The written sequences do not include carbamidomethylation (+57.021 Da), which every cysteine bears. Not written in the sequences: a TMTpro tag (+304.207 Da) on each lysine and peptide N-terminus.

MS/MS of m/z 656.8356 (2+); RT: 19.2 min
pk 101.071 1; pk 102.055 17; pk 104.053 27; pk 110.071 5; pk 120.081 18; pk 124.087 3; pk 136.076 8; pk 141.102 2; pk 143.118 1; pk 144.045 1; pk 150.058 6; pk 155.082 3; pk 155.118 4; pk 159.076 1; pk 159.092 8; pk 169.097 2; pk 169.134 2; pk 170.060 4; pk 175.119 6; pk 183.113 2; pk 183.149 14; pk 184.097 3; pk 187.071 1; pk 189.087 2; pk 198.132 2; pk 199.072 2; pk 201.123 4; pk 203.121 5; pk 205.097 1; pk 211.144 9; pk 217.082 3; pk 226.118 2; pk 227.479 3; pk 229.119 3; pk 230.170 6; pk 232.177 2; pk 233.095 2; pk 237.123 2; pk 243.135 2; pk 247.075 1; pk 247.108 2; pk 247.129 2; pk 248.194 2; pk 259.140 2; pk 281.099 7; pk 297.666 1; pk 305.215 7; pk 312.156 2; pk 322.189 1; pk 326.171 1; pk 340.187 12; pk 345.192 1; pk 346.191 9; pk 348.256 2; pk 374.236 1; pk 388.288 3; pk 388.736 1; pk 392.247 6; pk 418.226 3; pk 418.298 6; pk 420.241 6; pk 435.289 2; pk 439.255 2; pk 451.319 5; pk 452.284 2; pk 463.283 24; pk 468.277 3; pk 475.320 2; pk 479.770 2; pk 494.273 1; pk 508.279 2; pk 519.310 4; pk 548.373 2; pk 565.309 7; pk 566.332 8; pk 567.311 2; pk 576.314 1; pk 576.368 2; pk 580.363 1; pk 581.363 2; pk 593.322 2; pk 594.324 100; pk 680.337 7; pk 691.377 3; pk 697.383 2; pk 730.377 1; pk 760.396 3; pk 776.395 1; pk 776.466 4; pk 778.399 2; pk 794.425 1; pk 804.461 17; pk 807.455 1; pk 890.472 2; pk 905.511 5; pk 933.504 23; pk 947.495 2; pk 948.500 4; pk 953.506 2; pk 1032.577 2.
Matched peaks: 150.058 y1 +M, 281.099 y2 +M, 392.247 b1 +S, 463.283 b2 +A, 594.324 b3 +M, 691.377 b4 +P, 804.461 b5 +I, 933.504 b6 +E, 1032.577 b7 +V, 576.314 b3-H2O, 435.289 a2, 566.332 a3, 776.466 a5, 905.511 a6, 183.149 internal-PI-CO, 201.123 internal-EV-CO, 211.144 internal-PI, 229.119 internal-EV, 243.135 internal-IE, 340.187 internal-PIE, 439.255 internal-PIEV, 102.055 imm(E), 104.053 imm(M), 305.215 intact tag
Best hit: SAMPIEVMM
Posterior probability: 0.99
Monoisotopic mass: 1311.6561 Da | Error: +0.4 ppm | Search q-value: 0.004 | Protein's organism: Mus musculus | Order taken from the database: none

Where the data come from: The biological source of the sample is Mus musculus. Conditions of this sample: material: hematopoietic progenitor cells; extract: total proteome; mixed genotypes: Csnk1a1 wild type, heterozygous floxed, haploinsufficient, E98V mutant; fraction: 28. Proteolytic enzyme: trypsin. The instrument in this experiment was Orbitrap Exploris 480; ions were fragmented by HCD.